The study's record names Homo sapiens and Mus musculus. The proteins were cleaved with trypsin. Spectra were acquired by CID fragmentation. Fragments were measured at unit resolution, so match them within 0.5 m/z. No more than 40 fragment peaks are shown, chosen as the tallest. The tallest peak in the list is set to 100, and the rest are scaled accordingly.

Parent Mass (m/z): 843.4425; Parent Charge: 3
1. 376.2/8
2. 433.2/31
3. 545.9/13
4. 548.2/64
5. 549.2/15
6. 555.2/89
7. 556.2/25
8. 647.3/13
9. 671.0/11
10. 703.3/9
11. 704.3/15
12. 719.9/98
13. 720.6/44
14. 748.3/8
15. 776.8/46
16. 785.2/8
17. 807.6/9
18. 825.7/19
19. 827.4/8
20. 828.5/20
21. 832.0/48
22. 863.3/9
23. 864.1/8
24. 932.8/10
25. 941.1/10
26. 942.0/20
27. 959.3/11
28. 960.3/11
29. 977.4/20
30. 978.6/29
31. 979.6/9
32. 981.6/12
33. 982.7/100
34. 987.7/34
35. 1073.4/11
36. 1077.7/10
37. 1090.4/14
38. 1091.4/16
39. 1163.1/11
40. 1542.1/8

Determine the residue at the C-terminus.
Lysine, K.

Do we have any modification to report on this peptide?
Yes. On the peptide: a TMT 6/10/11-plex tag on the N-terminus and a TMT 6/10/11-plex tag on K19.

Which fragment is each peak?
[(376.2, "y(1) +K(+229.16)"), (433.2, "y(2) +G"), (548.2, "y(3) +D"), (647.3, "y(4) +V"), (748.3, "y(5) +T"), (863.3, "y(6) +D"), (977.4, "y(7) +N"), (1090.4, "y(8) +L"), (545.9, "y(8)++"), (987.7, "y(16)++"), (555.2, "b(3) +(+229.16)-EPV"), (719.9, "b(11)++"), (776.8, "b(12)++ +L"), (959.3, "y(7)-H2O"), (1073.4, "y(8)-NH3"), (978.6, "y(16)-H2O++"), (932.8, "b(15)-H2O++ or b(15)-NH3++"), (549.2, "y(3) iso1"), (556.2, "b(3) iso1")]

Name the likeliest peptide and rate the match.
(+229.16)-EPVPMQDQGQVLNDTVDGK(+229.16)
Estimated probability: 99%

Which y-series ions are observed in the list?
y1, y2, y3, y4, y5, y6, y7, y8 and y16.

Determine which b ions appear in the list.
b3, b11 and b12.